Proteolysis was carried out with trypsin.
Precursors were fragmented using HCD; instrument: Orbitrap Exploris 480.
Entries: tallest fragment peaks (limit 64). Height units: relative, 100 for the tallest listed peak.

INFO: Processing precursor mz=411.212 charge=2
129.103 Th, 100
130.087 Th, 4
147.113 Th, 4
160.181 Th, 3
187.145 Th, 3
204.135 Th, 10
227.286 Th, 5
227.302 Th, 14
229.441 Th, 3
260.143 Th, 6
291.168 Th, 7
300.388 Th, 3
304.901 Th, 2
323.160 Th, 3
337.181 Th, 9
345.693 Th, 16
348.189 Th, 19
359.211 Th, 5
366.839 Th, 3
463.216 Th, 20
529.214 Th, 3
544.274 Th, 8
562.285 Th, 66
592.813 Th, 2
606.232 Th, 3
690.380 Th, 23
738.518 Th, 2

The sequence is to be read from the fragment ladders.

Precursor record: m/z 411.212 | charge 2+ | neutral mass 820.409 Da.

y ions: C-terminus first, starting mass water plus a proton (19.018):
y1 147.113: +128.095 = K
y2 204.135: +57.022 = G
y3 291.168: +87.033 = S
y4 348.189: +57.021 = G
y5 463.216: +115.027 = D
y6 562.285: +99.069 = V
y7 690.380: +128.095 = K
From: last y ion; to: whole peptide (MH+); difference: 131.04 = M

b ions, from the N-terminus, starting at a proton (1.007):
b2 260.143: +259.136 = a gap consistent with K + M
b3 359.211: +99.068 = V

Record: peptide MKVDGSGK, matched; mass 820.411 Da, calculated.

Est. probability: 0.99
Annotated peaks: {"129.103": "y1-H2O", "130.087": "y1-NH3", "147.113": "y1", "204.135": "y2", "260.143": "b2", "291.168": "y3", "337.181": "y7-NH3^2+", "345.693": "y7^2+", "348.189": "y4", "359.211": "b3", "463.216": "y5", "544.274": "y6-H2O", "562.285": "y6", "690.380": "y7"}